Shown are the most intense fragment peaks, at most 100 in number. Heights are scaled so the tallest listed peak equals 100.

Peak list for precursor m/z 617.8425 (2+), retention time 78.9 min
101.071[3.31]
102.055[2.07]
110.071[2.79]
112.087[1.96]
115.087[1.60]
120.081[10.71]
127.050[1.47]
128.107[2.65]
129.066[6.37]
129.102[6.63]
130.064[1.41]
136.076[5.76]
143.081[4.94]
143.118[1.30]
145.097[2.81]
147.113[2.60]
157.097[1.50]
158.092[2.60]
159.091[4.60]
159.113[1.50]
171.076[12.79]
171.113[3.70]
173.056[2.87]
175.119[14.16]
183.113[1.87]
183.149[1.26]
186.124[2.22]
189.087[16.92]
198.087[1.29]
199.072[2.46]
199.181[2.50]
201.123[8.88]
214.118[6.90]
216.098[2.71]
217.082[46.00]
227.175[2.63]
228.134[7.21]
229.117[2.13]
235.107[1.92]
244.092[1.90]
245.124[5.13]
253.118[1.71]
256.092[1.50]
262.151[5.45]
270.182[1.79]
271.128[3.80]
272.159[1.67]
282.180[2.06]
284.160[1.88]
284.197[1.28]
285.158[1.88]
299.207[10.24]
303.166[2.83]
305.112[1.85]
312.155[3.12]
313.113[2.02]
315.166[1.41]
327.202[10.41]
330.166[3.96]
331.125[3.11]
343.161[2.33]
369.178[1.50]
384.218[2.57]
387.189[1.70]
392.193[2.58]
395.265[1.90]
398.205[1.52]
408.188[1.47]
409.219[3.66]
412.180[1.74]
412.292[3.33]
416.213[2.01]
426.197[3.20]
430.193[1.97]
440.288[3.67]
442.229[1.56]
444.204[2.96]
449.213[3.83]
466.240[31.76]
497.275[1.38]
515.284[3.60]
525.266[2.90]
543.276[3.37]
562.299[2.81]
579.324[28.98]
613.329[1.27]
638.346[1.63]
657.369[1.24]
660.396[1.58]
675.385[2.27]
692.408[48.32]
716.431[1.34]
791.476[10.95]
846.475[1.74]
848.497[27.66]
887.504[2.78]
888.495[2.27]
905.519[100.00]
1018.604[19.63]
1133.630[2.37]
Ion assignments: 112.09 = R-17 immonium | 120.08 = F immonium | 129.10 = internal-GV-28 | 143.12 = internal-IG-28 | 157.10 = internal-GV | 158.09 = y1-17 | 171.11 = internal-IG | 175.12 = y1 | 189.09 = a2 | 199.07 = b2-18 | 199.18 = internal-LL-28 | 201.12 = internal-DI-28 | 214.12 = internal-GGV | 217.08 = b2 | 227.18 = internal-LL | 228.13 = internal-IGG | 229.12 = internal-DI | 235.11 = internal-FS | 245.12 = y2-17 | 262.15 = y2 | 270.18 = internal-GVL | 284.20 = internal-LLG | 312.16 = b3-18 | 327.20 = internal-IGGV | 330.17 = b3 | 343.16 = internal-DIGG | 369.18 = b4-18 | 387.19 = b4 | 392.19 = y3-17 | 409.22 = y3 | 416.21 = a5 | 426.20 = b5-18 | 444.20 = b5 | 449.21 = y4-17 | 466.24 = y4 | 515.28 = a6 | 525.27 = b6-18 | 543.28 = b6 | 562.30 = y5-17 | 579.32 = y5 | 638.35 = b7-18 | 675.39 = y6-17 | 692.41 = y6 | 791.48 = y7 | 848.50 = y8 | 887.50 = y9-18 | 888.50 = y9-17 | 905.52 = y9 | 1018.60 = y10 | 1133.63 = y11
Interpretation: TDIGGVLLGFSR [confident, 99%]
Modified residues: none | Formula: C55H91N15O17 | Precursor error: -1.0 ppm | Intensity explained: 78% | Bond coverage: 11 of 11 | Neutral mass: 1233.670 Da

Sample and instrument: Derived from Drosophila melanogaster. Protease for the digest: trypsin. Setup: Q Exactive, HCD.